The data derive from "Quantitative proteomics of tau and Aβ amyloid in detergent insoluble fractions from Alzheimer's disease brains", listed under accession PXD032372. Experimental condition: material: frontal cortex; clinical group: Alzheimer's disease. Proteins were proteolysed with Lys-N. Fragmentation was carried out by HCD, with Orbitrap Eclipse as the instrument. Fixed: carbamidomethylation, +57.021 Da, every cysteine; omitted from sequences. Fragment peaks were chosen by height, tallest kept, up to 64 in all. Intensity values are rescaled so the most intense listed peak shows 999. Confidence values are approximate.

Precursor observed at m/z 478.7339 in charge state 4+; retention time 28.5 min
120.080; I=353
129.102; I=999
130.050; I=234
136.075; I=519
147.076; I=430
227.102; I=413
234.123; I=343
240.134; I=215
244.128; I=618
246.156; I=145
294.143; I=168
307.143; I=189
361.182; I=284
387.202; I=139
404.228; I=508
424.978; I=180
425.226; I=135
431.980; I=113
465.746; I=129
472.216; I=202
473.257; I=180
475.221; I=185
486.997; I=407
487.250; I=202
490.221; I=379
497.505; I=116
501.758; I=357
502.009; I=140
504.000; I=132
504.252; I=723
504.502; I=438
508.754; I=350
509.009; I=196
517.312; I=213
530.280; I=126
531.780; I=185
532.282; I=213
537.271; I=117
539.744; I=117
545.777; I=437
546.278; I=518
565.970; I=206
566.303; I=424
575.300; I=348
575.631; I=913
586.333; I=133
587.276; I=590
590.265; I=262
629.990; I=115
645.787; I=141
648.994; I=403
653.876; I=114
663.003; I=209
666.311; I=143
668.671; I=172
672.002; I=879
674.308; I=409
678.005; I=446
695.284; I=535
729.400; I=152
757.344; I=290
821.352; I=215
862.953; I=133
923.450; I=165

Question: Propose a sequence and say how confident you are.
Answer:
  KQFLSETEKM(+15.99)SPEDRA | 0.99

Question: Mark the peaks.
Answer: {"y5": 587.28, "b3": 404.23, "y6": 674.31, "y4": 490.22, "b2-H2O²⁺": 120.08, "y7-CH4SO": 757.34, "y3": 361.18, "y10²⁺": 590.27, "b2-NH3": 240.13, "y7": 821.35, "b4": 517.31, "y4-H2O": 472.22, "y8²⁺": 475.22, "y5²⁺": 294.14, "y2": 246.16, "y11-H2O²⁺": 645.79, "b3-NH3": 387.20, "b5-H2O": 586.33, "y9²⁺": 539.74}

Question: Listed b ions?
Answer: b3 and b4.

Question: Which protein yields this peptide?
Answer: Ubiquitin carboxyl-terminal hydrolase isozyme L1 (UCHL1, P09936), residues 115 to 130.